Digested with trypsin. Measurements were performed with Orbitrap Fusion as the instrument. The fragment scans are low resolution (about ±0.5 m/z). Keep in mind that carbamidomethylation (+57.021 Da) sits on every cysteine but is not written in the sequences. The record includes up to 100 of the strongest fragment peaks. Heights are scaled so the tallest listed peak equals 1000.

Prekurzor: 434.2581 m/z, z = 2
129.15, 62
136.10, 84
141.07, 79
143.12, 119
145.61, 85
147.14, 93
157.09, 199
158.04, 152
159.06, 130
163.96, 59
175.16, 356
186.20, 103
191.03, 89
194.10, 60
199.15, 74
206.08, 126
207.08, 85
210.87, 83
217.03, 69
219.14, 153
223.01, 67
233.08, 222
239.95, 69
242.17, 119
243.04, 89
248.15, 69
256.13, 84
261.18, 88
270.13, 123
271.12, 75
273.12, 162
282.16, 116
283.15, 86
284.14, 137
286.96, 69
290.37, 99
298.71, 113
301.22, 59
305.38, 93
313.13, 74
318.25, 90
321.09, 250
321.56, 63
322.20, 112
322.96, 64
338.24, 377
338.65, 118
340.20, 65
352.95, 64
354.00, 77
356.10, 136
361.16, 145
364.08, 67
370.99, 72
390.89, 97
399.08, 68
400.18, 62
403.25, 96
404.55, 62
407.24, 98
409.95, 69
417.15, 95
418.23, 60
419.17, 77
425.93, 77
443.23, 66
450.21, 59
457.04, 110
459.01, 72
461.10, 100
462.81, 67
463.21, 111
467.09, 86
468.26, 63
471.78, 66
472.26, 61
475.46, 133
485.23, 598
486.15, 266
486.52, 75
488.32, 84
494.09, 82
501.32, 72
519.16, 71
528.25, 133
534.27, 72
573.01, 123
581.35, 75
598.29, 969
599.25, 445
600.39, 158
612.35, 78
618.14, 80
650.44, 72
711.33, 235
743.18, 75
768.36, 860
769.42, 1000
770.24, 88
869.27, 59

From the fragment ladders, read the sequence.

Taking the precursor at m/z 434.2581 with its charge of 2+, we get a neutral mass of 866.502 Da.

y-ion ladder, read starting at the C-terminus, from H2O plus a proton (19.018):
y1 175.16: +156.14 = R
y2 338.24: +163.08 = Y
y3 485.23: +146.99 = F
y4 598.29: +113.06 = L/I
y5 711.33: +113.04 = L/I
y6 768.36: +57.03 = G
From the last y ion to the intact peptide (MH+): 99.15 = V

We read the b series from the N-terminus, starting from a proton (1.007):
b 157.09: +156.08 = a gap that could be R, or G + V
b 270.13: +113.04 = L/I

Record: peptide VGILFYR, matched; mass 866.501 Da, calculated. These steps cannot tell L from I.

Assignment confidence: almost certain
Peaks accounted for: y1 at 175.16 | y2 at 338.24 | y3 at 485.23 | y4 at 598.29 | y5 at 711.33 | y6 at 768.36 | b2 at 157.09 | b3 at 270.13 | y2-NH3 at 321.09 | y4-NH3 at 581.35 | a2 at 129.15 | a3 at 242.17 | Imm-Y at 136.10 | y3 13C at 486.15 | y4 13C at 599.25